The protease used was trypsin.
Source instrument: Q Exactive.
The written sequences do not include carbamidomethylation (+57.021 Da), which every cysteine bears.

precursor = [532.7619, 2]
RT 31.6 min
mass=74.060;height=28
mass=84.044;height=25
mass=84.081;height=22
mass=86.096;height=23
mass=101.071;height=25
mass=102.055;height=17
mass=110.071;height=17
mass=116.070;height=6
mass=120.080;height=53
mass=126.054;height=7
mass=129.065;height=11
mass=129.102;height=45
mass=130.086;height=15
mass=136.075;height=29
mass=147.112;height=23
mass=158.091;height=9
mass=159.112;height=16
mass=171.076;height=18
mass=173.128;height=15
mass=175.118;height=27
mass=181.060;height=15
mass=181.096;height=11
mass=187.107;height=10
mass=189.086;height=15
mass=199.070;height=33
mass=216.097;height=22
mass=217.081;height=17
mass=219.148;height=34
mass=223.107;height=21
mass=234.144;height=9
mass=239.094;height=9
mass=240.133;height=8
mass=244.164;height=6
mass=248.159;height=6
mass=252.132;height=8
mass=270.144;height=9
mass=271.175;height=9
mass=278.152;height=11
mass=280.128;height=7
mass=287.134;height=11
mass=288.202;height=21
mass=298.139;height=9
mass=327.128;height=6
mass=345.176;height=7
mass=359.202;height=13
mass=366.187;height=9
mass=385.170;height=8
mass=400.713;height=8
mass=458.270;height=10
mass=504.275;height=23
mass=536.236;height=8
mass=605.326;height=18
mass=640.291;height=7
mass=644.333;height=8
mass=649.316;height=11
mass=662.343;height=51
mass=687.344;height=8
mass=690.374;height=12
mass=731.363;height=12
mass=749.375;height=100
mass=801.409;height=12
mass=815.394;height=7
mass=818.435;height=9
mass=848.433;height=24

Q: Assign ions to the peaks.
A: 74.06 (imm T); 84.04 (imm E-H2O); 86.10 (imm L/I); 102.06 (a1); 158.09 (y1-NH3); 175.12 (y1); 189.09 (a2); 199.07 (b2-H2O); 217.08 (b2); 271.18 (y2-NH3); 288.20 (y2); 298.14 (b3-H2O); 345.18 (int VSGT); 366.19 (y7-H2O^2); 385.17 (b4-H2O); 504.28 (y4); 605.33 (y5); 644.33 (y6-H2O); 662.34 (y6); 731.36 (y7-H2O); 749.38 (y7)

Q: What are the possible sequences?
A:
- ESVSGTSELR (99%)